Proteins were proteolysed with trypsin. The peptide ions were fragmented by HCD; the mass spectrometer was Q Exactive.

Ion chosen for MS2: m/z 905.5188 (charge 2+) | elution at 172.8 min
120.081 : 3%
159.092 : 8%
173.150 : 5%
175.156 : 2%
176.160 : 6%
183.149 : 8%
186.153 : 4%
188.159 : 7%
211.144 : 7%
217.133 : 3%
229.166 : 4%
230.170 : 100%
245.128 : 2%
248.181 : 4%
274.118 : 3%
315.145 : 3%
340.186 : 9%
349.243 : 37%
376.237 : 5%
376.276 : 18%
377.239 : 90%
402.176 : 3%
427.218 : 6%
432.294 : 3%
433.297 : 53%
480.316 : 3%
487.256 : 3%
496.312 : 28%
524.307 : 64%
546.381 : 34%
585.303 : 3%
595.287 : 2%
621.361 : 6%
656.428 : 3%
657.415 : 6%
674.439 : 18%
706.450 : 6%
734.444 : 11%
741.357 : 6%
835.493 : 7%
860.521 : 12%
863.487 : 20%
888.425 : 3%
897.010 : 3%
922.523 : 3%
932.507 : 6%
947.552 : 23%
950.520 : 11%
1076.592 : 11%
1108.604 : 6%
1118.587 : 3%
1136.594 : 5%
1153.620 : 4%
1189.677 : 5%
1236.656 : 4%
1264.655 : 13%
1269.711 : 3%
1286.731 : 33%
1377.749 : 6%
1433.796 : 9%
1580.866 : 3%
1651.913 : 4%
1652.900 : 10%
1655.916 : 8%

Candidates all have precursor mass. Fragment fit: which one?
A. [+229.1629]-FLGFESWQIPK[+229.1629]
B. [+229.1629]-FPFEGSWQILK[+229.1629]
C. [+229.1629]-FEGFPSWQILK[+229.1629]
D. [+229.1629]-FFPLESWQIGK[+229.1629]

D: [+229.1629]-FFPLESWQIGK[+229.1629].

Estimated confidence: 0.99
Ion assignments: {"376.276": "y1", "433.297": "y2", "546.381": "y3", "674.439": "y4", "860.521": "y5", "947.552": "y6", "1076.592": "y7", "1189.677": "y8", "1286.731": "y9", "1433.796": "y10", "377.239": "b1", "524.307": "b2", "621.361": "b3", "734.444": "b4", "863.487": "b5", "950.520": "b6", "1136.594": "b7", "1264.655": "b8", "1377.749": "b9", "656.428": "y4-18", "657.415": "y4-17", "1269.711": "y9-17", "932.507": "b6-18", "1118.587": "b7-18", "349.243": "a1", "496.312": "a2", "706.450": "a4", "835.493": "a5", "922.523": "a6", "1108.604": "a7", "1236.656": "a8", "897.010": "precursor-17^2", "183.149": "internal PL-28", "211.144": "internal PL", "217.133": "internal FP-28", "245.128": "internal FP", "274.118": "internal SW", "315.145": "internal WQ", "340.186": "internal PLE", "402.176": "internal SWQ", "427.218": "internal PLES", "487.256": "internal FPLE", "741.357": "internal PLESWQ", "120.081": "imm F", "159.092": "imm W", "230.170": "intact tag"}